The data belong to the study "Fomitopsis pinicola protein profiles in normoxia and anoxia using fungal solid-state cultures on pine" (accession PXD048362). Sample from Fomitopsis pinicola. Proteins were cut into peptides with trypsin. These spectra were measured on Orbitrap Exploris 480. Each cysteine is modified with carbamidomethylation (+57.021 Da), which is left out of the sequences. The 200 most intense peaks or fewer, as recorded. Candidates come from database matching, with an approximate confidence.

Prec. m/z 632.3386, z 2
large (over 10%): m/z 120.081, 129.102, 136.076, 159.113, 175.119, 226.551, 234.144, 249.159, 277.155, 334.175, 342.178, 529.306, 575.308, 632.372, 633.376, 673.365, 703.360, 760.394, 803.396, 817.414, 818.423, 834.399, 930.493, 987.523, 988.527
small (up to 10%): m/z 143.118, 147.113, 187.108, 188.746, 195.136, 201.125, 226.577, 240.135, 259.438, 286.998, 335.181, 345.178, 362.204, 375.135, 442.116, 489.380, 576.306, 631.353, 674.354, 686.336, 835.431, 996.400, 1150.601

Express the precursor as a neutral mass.
Applying (m/z − 1.00728) × 2 yields 1262.663 Da.

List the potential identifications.
LYGLGSGSPIGSR
Confidence in the match: 99%
Could also be: nothing close

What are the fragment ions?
[(987.52, "y11"), (817.41, "y9"), (136.08, "immonium Y"), (249.16, "a2"), (988.53, "y11 isotope"), (334.18, "b3"), (818.42, "y9 isotope"), (760.39, "y8"), (277.16, "b2"), (930.49, "y10"), (175.12, "y1"), (673.37, "y7"), (529.31, "y5"), (335.18, "b3 isotope"), (1150.60, "y12")]

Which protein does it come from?
sphinganine-1-phosphate aldolase (FOMPIDRAFT_1113557, S8EHW3, Fomitopsis schrenkii), residues 524 to 536.

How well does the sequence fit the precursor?
The m/z should be 632.3382 in theory, so the error is +0.6 ppm.